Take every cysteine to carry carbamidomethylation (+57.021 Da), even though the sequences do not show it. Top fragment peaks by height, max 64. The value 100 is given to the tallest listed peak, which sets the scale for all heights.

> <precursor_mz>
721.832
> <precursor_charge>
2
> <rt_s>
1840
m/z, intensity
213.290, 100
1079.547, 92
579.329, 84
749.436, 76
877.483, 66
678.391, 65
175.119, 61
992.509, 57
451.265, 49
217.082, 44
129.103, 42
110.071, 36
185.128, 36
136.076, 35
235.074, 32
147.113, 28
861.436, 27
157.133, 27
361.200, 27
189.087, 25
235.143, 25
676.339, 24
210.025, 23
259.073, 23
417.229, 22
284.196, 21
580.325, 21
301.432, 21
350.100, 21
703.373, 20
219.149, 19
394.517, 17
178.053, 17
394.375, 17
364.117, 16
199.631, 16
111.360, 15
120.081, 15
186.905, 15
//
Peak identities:
Y immonium	136.076
y(1)	175.119
a(2)	189.087
b(2)	217.082
M(+15.99)S internal	235.074
M(+15.99)SD internal	350.100
b(3)	364.117
y(3)	451.265
y(4)	579.329
y(5)	678.391
y(6)	749.436
y(7)	877.483
y(8)	992.509
y(9)	1079.547
Top candidate: SEM(+15.99)SDQAVQYLR
Assignment confidence: 0.99
Formula: C59H95N17O23S | Theoretical neutral mass: 1441.6507 Da | Backbone bonds with an ion: 9 of 11 | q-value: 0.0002 | From protein: Trehalase (treh, A0A8M1PUG5) | Location: 427-438 | Neutral mass: 1441.649 Da

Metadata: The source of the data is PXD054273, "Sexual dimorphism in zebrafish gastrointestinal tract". The sample was prepared from Danio rerio. Conditions of this sample: material: gastrointestinal tract. The peptides come from proteins digested with trypsin. Instrument used: Q Exactive HF. Fragmentation used: HCD.